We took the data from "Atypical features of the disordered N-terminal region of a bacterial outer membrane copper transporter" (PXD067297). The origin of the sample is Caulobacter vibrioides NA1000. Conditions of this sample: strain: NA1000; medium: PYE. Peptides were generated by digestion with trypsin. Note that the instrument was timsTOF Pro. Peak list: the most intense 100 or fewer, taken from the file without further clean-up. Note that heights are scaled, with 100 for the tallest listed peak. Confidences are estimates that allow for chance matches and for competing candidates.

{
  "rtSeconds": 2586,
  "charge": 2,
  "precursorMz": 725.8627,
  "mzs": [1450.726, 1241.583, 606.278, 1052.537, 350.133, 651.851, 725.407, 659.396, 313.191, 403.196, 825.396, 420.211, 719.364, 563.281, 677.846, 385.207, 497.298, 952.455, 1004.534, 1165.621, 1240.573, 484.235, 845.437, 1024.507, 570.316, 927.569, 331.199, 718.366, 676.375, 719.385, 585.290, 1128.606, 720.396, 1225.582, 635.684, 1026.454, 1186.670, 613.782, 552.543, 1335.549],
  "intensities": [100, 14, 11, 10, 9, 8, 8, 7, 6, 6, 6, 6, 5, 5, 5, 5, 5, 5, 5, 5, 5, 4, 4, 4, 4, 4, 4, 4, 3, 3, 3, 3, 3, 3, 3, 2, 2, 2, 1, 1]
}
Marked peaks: y4 (420.21), y5 +W (606.28), y6 +L (719.36), y9 +GTF (1024.51), y11 +TD (1240.57), b5 (484.24), b6 +T (585.29), b8 +FL (845.44)
Leading candidate: PLTDGTFLWGSEK - 90%
Elemental formula: C67H99N15O21
Theoretical neutral mass: 1449.7140 Da
Share of listed intensity explained: 14%
Cleavages seen: 7 of 12
Protein: Xaa-pro dipeptidyl-peptidase (CCNA_02237, A0A0H3CBJ5)
Residues: 341-353
Precursor neutral mass: 1449.711 Da
Residues whose order the peaks leave open: P1-L2, T3-D4, G10-K13